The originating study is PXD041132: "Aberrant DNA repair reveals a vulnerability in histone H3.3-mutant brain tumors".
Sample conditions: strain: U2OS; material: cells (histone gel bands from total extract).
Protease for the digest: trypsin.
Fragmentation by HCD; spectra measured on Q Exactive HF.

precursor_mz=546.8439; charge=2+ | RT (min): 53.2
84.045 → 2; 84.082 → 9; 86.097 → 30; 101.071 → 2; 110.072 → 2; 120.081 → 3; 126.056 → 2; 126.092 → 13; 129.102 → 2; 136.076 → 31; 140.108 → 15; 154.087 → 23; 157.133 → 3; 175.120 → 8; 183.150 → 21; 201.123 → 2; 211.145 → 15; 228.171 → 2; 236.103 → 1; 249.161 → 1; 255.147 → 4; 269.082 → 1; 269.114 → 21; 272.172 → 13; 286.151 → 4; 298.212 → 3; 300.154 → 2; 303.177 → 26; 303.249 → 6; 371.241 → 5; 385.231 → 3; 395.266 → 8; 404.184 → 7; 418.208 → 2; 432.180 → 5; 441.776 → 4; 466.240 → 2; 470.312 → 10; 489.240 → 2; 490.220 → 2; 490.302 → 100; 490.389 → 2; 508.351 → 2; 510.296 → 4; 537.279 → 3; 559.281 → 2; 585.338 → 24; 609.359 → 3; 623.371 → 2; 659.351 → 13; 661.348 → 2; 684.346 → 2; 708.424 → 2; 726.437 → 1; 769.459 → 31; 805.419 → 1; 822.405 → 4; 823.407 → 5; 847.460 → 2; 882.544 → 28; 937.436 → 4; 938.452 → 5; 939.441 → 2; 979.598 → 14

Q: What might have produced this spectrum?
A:
* IPLK[Propionyl]DVVPR (90%)

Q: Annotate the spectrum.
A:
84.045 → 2 none; 84.082 → 9 none; 86.097 → 30 imm. L/I; 101.071 → 2 none; 110.072 → 2 none; 120.081 → 3 none; 126.056 → 2 none; 126.092 → 13 none; 129.102 → 2 none; 136.076 → 31 none; 140.108 → 15 none; 154.087 → 23 none; 157.133 → 3 none; 175.120 → 8 y1; 183.150 → 21 a2; 201.123 → 2 none; 211.145 → 15 b2; 228.171 → 2 none; 236.103 → 1 none; 249.161 → 1 none; 255.147 → 4 y2-NH3; 269.082 → 1 none; 269.114 → 21 none; 272.172 → 13 y2; 286.151 → 4 none; 298.212 → 3 int. LK[Propionyl]; 300.154 → 2 int. K[Propionyl]D; 303.177 → 26 none; 303.249 → 6 none; 371.241 → 5 y3; 385.231 → 3 y6²⁺; 395.266 → 8 int. PLK[Propionyl]; 404.184 → 7 none; 418.208 → 2 none; 432.180 → 5 none; 441.776 → 4 y7²⁺; 466.240 → 2 none; 470.312 → 10 y4; 489.240 → 2 none; 490.220 → 2 none; 490.302 → 100 y8²⁺; 490.389 → 2 none; 508.351 → 2 b4; 510.296 → 4 int. PLK[Propionyl]D; 537.279 → 3 none; 559.281 → 2 none; 585.338 → 24 y5; 609.359 → 3 int. PLK[Propionyl]DV; 623.371 → 2 none; 659.351 → 13 none; 661.348 → 2 none; 684.346 → 2 none; 708.424 → 2 none; 726.437 → 1 none; 769.459 → 31 y6; 805.419 → 1 none; 822.405 → 4 none; 823.407 → 5 none; 847.460 → 2 none; 882.544 → 28 y7; 937.436 → 4 none; 938.452 → 5 none; 939.441 → 2 none; 979.598 → 14 y8